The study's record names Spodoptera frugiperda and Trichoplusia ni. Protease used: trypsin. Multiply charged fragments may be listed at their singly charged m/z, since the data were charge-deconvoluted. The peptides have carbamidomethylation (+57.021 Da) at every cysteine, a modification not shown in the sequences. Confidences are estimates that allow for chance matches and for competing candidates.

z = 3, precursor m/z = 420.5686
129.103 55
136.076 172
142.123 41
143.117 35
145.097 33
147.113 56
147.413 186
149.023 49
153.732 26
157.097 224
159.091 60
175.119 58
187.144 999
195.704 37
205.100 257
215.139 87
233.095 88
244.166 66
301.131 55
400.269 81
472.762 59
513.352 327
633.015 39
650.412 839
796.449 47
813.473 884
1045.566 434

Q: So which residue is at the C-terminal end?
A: K, lysine.

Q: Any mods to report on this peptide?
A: No reportable modification.

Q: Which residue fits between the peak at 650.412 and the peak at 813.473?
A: The spacing comes out at 163.061. That corresponds to tyrosine (Y), residue mass 163.063.

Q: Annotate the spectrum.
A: 147.113 y1, 244.166 y2, 400.269 y3, 513.352 y4, 650.412 y5, 813.473 y6, 472.762 y7^2+, 1045.566 y8, 215.139 b2, 129.103 y1-H2O, 796.449 y6-NH3, 187.144 a2, 205.100 int TM-CO, 233.095 int TM, 301.131 int YH, 136.076 imm(Y)

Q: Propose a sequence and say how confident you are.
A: {"TLTMYHLRPK": "almost certain, 99%"}

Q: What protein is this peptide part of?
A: Zinc phosphodiesterase ELAC protein 2 (LOC118281764, A0A9R0DKD7, Spodoptera frugiperda), residues 517 to 526 (other genes whose proteins hold it: 3).

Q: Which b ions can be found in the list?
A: b2.

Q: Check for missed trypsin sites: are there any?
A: It has none.

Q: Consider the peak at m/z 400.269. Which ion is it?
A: m/z 400.269 is due to y3, that is, the last 3 residues (RPK), charge 1+.